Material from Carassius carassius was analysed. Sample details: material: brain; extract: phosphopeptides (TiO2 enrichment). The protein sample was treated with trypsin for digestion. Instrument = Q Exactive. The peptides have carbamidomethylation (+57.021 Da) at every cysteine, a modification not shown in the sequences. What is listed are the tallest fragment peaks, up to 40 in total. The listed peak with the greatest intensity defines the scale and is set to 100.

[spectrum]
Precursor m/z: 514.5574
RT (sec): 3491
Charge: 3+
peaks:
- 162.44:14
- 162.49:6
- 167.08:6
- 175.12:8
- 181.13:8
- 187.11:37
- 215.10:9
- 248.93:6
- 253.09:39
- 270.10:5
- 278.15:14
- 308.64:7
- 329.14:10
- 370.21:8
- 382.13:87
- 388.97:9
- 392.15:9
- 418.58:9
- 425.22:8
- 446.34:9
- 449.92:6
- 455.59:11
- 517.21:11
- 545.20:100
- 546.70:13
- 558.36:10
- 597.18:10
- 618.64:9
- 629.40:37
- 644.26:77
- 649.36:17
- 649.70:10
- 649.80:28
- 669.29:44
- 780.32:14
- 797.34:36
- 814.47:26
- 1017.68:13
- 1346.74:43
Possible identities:
  DHEYVTQEDFMK (99%)
Elemental formula: C67H96N16O24S
Theoretical neutral mass: 1540.6504 Da
Precursor mass error: -0.0 ppm
Share of listed intensity explained: 52%
Precursor neutral mass: 1540.650 Da
Cleavage: one end was not made by the enzyme
Ion assignments: 253.09 b2, 278.15 y2, 382.13 b3, 425.22 y3, 517.21 a4, 545.20 b4, 644.26 b5, 669.29 y5, 780.32 y6-NH3, 797.34 y6